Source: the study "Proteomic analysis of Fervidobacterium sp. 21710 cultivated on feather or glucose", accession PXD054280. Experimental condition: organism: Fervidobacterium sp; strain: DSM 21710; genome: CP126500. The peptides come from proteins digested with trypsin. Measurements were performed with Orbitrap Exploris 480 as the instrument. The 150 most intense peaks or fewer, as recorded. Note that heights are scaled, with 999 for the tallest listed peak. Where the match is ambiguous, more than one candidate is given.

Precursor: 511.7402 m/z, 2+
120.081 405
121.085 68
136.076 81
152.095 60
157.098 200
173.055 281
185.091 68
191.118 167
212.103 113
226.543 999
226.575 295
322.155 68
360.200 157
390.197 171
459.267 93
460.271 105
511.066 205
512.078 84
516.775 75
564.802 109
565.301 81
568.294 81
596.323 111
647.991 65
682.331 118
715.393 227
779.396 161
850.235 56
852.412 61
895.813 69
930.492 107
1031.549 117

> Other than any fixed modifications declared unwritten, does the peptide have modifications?
Yes. Reportable: oxidation on M8.

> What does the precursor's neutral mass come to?
1021.466 Da, calculated as (m/z − 1.00728) × 2.

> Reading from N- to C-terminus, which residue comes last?
It is arginine (R).

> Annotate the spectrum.
Imm-F	120.081
b2+	173.055
y6-CH4SO+	715.393
y6++	390.197
y6+	779.396
y5+	682.331
y4+	568.294
Imm-F iso1	121.085
y2+	322.155

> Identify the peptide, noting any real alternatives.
{"DGAPNFVM(ox)R": "very high, 99%"}

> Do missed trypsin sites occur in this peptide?
No, none.

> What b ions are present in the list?
b2.